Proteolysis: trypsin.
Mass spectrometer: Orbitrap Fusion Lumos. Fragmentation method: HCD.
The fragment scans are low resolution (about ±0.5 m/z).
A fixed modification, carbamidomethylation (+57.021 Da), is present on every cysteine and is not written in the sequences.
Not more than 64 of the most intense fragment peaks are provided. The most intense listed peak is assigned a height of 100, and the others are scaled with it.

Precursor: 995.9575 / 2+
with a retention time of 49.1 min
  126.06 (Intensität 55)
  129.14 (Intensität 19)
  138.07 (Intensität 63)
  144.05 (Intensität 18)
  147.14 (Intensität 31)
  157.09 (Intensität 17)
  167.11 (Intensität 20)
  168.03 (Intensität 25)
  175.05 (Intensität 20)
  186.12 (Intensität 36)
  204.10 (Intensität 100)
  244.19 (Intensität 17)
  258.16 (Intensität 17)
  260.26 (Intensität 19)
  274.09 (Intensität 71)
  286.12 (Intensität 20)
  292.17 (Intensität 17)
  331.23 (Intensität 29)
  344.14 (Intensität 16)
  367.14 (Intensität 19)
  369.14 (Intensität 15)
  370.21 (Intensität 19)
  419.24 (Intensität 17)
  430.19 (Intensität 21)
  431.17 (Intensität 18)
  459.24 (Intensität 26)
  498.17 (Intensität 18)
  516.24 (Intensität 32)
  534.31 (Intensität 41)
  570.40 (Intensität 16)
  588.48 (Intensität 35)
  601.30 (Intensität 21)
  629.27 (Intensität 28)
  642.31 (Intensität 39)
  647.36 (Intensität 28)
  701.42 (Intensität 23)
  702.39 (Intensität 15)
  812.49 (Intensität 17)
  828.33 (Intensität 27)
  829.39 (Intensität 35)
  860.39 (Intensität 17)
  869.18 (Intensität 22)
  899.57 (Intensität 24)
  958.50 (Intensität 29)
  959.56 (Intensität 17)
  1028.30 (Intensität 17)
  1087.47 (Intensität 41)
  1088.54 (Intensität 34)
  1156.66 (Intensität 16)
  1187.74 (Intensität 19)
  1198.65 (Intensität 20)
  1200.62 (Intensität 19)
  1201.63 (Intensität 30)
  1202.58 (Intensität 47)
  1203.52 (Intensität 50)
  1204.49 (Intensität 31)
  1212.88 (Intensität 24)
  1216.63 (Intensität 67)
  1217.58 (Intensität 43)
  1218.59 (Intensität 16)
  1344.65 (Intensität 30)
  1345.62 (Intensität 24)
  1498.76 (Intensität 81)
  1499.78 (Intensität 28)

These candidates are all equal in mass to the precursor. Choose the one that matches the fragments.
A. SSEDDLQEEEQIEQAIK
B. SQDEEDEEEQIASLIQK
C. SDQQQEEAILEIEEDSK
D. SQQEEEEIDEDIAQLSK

A = SSEDDLQEEEQIEQAIK.

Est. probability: 99%
Interpreted peaks: 129.14 -> y1-H2O, 147.14 -> y1, 157.09 -> b2-H2O, 175.05 -> b2, 260.26 -> y2, 286.12 -> b3-H2O, 331.23 -> y3, 419.24 -> b4, 459.24 -> y4, 516.24 -> b5-H2O, 534.31 -> b5, 570.40 -> y5-H2O, 588.48 -> y5, 629.27 -> b6-H2O, 647.36 -> b6, 701.42 -> y6, 812.49 -> y7-NH3, 829.39 -> y7, 958.50 -> y8, 959.56 -> y8 iso1, 1087.47 -> y9, 1088.54 -> y9 iso1, 1198.65 -> y10-H2O, 1216.63 -> y10, 1217.58 -> y10 iso1, 1344.65 -> y11, 1345.62 -> y11 iso1